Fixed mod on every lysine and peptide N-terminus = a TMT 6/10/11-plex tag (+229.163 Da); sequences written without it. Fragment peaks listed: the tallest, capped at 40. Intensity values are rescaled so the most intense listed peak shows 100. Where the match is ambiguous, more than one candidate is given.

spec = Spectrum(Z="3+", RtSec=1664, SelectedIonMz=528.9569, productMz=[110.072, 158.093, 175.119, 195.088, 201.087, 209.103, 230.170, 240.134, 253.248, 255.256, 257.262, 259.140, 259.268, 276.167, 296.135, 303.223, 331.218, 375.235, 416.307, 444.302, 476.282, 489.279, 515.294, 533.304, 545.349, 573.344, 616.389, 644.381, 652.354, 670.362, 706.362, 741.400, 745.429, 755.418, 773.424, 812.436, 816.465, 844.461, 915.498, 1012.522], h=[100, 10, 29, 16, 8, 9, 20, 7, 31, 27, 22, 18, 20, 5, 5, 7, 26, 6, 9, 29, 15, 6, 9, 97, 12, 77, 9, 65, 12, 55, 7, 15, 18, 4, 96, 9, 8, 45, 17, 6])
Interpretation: TIEAEAAHGTVTR (80%); else TLEAEAAHGTVTR (20%)
Ion assignments (best match): imm. H (110.072), y1-NH3 (158.093), y1 (175.119), internal HG (195.088), internal EA (201.087), internal AH (209.103), cleaved tag (230.170), y2-NH3 (259.140), y2 (276.167), internal HGT (296.135), a1 (303.223), b1 (331.218), y3 (375.235), a2 (416.307), b2 (444.302), y4 (476.282), y5-H2O (515.294), y5 (533.304), a3 (545.349), b3 (573.344), a4 (616.389), b4 (644.381), y6-H2O (652.354), y6 (670.362), y7 (741.400), a5 (745.429), b5-H2O (755.418), b5 (773.424), y8 (812.436), a6 (816.465), b6 (844.461), b7 (915.498), y10 (1012.522)

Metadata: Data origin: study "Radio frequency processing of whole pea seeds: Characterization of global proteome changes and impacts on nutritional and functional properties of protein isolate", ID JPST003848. The sample was obtained from Lathyrus oleraceus subsp. oleraceus. Sample conditions: material: seed protein isolate. Proteins were digested with trypsin. Spectra were acquired on Q Exactive.